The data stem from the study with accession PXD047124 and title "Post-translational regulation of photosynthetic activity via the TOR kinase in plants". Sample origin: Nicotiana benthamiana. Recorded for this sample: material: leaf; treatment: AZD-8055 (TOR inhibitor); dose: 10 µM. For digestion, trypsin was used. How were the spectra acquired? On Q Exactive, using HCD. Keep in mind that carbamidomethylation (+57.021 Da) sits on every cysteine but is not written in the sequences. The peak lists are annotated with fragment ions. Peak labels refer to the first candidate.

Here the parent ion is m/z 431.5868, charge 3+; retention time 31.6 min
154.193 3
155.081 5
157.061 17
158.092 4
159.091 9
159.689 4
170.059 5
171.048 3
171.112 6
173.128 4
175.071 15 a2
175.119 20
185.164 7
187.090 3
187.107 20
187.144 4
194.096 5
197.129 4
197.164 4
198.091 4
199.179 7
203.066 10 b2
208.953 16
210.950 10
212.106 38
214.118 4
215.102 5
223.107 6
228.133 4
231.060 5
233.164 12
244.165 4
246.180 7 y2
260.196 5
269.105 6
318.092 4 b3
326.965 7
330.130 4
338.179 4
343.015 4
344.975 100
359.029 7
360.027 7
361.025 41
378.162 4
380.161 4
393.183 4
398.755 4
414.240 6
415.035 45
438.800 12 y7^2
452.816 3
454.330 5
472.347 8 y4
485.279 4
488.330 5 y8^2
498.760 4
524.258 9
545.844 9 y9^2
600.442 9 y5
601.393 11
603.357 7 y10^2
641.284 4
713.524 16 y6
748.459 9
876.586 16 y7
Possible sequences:
1. SDDVYLKLLVK	tentative, 50%
2. SDDVYLKLIVK	tentative, 50%
Precursor neutral mass: 1291.739 Da